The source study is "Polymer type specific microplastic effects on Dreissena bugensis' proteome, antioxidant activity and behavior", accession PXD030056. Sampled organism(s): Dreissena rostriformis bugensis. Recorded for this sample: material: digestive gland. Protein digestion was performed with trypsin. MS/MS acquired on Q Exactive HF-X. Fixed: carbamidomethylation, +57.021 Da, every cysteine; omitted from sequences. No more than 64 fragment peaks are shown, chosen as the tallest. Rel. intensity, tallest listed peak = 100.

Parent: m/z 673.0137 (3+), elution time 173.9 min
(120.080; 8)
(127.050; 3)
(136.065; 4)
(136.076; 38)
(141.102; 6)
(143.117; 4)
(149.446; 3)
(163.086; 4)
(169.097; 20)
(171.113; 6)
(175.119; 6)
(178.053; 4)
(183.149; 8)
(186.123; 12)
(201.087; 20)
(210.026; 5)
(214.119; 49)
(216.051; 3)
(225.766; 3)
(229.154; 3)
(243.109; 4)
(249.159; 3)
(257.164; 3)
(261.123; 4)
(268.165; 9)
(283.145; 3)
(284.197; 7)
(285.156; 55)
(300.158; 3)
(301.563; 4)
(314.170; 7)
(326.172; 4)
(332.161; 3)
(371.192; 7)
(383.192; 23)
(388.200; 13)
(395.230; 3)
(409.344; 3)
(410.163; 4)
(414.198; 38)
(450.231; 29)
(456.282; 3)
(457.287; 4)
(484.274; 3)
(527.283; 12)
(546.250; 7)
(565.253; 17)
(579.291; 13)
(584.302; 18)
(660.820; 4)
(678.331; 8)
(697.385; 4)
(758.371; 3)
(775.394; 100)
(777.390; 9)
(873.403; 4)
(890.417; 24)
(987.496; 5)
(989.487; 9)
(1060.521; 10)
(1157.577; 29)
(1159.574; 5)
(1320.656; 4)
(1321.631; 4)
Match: [Carbamyl]-GIAELGIYPAVDPLDSTSR
How sure: 0.90
PTMs: carbamylation on the N-terminus; Formula: C88H141N23O31; Theoretical neutral mass: 2016.0164 Da; Precursor error: +1.4 ppm; Bonds covered: 15 of 18; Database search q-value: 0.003
Identified fragments:
immonium Y: 136.076
internal PA-CO: 141.102
internal LG-CO: 143.117
internal PA: 169.097
internal LG: 171.113
y1: 175.119
a2: 186.123
internal AE: 201.087
b2: 214.119
a3: 257.164
internal YP: 261.123
internal PAV: 268.165
internal LGI: 284.197
b3: 285.156
internal IAE: 314.170
internal DPL: 326.172
internal YPA: 332.161
internal AELG: 371.192
internal PAVD: 383.192
y7(2+): 388.200
b4: 414.198
y4: 450.231
b5: 527.283
y5: 565.253
y11(2+): 579.291
b6: 584.302
y12(2+): 660.820
y6: 678.331
b7: 697.385
y7-NH3: 758.371
y7: 775.394
y8-NH3: 873.403
y8: 890.417
y9: 989.487
y10: 1060.521
y11: 1157.577
y12: 1320.656